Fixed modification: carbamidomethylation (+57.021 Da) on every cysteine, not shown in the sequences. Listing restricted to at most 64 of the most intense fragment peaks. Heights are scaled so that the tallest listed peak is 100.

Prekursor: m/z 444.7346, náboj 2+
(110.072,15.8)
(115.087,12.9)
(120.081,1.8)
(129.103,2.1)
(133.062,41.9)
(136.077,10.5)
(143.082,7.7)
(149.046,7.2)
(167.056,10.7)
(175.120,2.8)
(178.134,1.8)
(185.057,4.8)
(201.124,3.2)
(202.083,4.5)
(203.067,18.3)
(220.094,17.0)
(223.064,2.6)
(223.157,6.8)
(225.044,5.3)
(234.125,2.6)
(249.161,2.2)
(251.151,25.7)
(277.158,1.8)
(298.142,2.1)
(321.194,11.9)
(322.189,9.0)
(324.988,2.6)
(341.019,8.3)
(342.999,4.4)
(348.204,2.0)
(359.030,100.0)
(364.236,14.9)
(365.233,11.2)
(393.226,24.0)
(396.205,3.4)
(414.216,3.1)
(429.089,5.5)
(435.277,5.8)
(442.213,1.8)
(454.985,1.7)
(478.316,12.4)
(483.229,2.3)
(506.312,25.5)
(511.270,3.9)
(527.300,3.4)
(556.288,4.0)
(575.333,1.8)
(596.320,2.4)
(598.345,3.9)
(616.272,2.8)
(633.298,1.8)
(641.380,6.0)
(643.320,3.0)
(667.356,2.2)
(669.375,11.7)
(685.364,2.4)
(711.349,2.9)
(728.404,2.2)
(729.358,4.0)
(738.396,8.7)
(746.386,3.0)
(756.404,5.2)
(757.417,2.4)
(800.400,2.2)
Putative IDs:
* AALHLYSN: 0.99
Theoretical neutral mass: 887.4501 Da
Precursor mass error: +5.1 ppm
Share of listed intensity explained: 59%
Cleavages seen: 6 of 7
Source protein: N-alpha-acetyltransferase 10 (NAA10, P41227)
Species: Homo sapiens
Observed mass: 887.455 Da
Assignments:
(110.072,15.8) immonium H
(115.087,12.9) a2+
(120.081,1.8) ?
(129.103,2.1) ?
(133.062,41.9) y1+
(136.077,10.5) immonium Y
(143.082,7.7) b2+
(149.046,7.2) ?
(167.056,10.7) ?
(175.120,2.8) ?
(178.134,1.8) ?
(185.057,4.8) ?
(201.124,3.2) ?
(202.083,4.5) y2-H2O+
(203.067,18.3) y2-NH3+
(220.094,17.0) y2+
(223.064,2.6) ?
(223.157,6.8) LH-CO internal
(225.044,5.3) ?
(234.125,2.6) ?
(249.161,2.2) LY-CO internal
(251.151,25.7) LH internal
(277.158,1.8) LY internal
(298.142,2.1) ?
(321.194,11.9) ?
(322.189,9.0) ALH internal
(324.988,2.6) ?
(341.019,8.3) ?
(342.999,4.4) ?
(348.204,2.0) ?
(359.030,100.0) ?
(364.236,14.9) LHL internal
(365.233,11.2) a4+
(393.226,24.0) b4+
(396.205,3.4) ?
(414.216,3.1) HLY internal
(429.089,5.5) ?
(435.277,5.8) ALHL internal
(442.213,1.8) ?
(454.985,1.7) ?
(478.316,12.4) a5+
(483.229,2.3) ?
(506.312,25.5) b5+
(511.270,3.9) ?
(527.300,3.4) LHLY internal
(556.288,4.0) ?
(575.333,1.8) ?
(596.320,2.4) ?
(598.345,3.9) ?
(616.272,2.8) y5-NH3+
(633.298,1.8) y5+
(641.380,6.0) a6+
(643.320,3.0) ?
(667.356,2.2) ?
(669.375,11.7) b6+
(685.364,2.4) ?
(711.349,2.9) ?
(728.404,2.2) ?
(729.358,4.0) y6-NH3+
(738.396,8.7) b7-H2O+
(746.386,3.0) y6+
(756.404,5.2) b7+
(757.417,2.4) ?
(800.400,2.2) y7-NH3+

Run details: The biological material was derived from Homo sapiens. Fragment ions were generated by HCD.